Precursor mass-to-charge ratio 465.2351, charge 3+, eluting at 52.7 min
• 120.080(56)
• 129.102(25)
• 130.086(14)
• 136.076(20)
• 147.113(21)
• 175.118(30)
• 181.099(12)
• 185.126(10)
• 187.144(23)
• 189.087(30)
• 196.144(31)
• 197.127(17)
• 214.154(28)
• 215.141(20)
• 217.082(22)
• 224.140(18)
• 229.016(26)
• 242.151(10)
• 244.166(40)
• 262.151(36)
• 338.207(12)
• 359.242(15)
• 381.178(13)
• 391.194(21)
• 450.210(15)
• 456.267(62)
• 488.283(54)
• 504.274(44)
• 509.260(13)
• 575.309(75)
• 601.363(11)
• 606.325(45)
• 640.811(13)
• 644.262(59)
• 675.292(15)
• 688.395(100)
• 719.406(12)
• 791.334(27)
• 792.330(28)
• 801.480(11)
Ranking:
* ITYC(+57.02)HLPFQSK 99%
Modifications: carbamidomethylation on C4
Formula: C64H96N16O17S
Calculated monoisotopic mass: 1392.6860 Da
Backbone bonds with an ion: 5 of 10
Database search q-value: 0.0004
Organism: Homo sapiens
Order not shown by the fragments: Y3-H5, P7-S10
Peaks accounted for: imm F 120.080, y1-H2O 129.102, y1-NH3 130.086, imm Y 136.076, y1 147.113, a2 187.144, b2-H2O 197.127, b2 215.141, y5 606.325, y10(2+) 640.811, b5 675.292, y6 719.406
Probably co-isolated: ERNEDFIEIAR [z=3] - y1 175.118, y3 359.242, y4 488.283, y5 601.363, b5 644.262, b6 791.334

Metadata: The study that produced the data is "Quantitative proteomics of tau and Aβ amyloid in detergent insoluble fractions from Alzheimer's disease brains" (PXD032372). The sample comes from Homo sapiens. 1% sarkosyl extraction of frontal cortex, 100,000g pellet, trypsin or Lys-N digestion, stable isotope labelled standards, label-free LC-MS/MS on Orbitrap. Recorded for this sample: material: frontal cortex; clinical group: Alzheimer's disease. Digest: trypsin. These are HCD spectra acquired on Orbitrap Eclipse.